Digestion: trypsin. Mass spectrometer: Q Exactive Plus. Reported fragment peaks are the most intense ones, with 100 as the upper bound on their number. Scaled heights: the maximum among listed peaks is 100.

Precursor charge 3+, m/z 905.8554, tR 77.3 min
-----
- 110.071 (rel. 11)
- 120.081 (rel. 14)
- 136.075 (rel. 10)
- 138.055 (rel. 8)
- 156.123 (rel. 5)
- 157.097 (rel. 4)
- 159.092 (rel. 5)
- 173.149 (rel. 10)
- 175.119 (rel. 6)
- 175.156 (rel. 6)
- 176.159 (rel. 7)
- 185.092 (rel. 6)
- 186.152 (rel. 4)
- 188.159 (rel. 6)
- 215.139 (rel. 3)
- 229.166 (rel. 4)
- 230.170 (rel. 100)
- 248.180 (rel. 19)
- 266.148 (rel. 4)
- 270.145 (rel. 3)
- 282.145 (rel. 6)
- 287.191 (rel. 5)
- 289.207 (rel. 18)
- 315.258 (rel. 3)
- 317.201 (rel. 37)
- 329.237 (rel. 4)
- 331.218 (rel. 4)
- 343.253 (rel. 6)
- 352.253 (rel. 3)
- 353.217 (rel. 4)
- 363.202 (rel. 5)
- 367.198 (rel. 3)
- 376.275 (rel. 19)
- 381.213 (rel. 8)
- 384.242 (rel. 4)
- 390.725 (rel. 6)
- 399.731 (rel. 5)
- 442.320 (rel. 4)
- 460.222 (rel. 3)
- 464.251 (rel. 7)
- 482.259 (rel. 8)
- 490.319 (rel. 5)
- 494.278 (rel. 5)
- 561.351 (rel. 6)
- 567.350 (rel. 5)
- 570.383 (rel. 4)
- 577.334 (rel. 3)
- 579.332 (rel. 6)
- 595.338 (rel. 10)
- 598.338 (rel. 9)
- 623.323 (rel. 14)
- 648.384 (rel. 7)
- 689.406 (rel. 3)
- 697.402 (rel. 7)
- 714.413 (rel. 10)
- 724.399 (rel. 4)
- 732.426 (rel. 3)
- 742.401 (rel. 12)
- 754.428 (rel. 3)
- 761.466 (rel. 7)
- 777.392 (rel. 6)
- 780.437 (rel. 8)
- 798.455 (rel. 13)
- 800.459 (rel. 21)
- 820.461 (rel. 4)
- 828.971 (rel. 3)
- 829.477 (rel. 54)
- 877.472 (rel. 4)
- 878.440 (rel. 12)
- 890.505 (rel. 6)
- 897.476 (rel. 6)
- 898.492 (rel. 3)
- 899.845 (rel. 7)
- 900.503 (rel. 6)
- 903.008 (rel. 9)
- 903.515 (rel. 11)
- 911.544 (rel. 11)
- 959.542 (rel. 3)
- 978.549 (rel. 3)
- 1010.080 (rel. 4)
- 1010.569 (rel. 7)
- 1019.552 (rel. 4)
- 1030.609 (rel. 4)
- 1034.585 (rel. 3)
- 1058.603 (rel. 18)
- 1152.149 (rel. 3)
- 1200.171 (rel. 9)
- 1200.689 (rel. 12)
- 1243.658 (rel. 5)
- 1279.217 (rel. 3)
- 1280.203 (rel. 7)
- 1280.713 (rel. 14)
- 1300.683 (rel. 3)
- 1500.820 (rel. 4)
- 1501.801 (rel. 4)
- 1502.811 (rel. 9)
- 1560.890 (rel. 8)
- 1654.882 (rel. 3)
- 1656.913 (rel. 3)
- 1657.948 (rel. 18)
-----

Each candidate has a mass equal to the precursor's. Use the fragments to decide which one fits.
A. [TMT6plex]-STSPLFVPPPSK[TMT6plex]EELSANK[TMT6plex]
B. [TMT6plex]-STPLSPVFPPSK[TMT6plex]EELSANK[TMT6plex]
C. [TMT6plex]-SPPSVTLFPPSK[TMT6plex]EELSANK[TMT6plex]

The peptide is [TMT6plex]-SPPSVTLFPPSK[TMT6plex]EELSANK[TMT6plex] (C).

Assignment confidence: near certain, 99%
Fragment matches:
Imm-F 120.081
cleaved tag 230.170
PPS internal 282.145
a1 289.207
b1 317.201
y1 376.275
PPSV internal 381.213
PPSVT internal 482.259
y2 490.319
y3 561.351
PPSVTL internal 595.338
b4 598.338
y4 648.384
b5 697.402
y9++ 732.426
y5 761.466
b6-H2O 780.437
b6 798.455
y18+++ 800.459
y11-H2O++ 820.461
y11++ 829.477
y6 890.505
precursor-H2O+++ 899.845
y12++ 903.008
y12++ isotope 903.515
b7 911.544
y13++ 959.542
y14++ 1010.080
y7 1019.552
a8 1030.609
b15++ 1034.585
b8 1058.603
y18++ 1200.171
y10 1560.890
y11 1657.948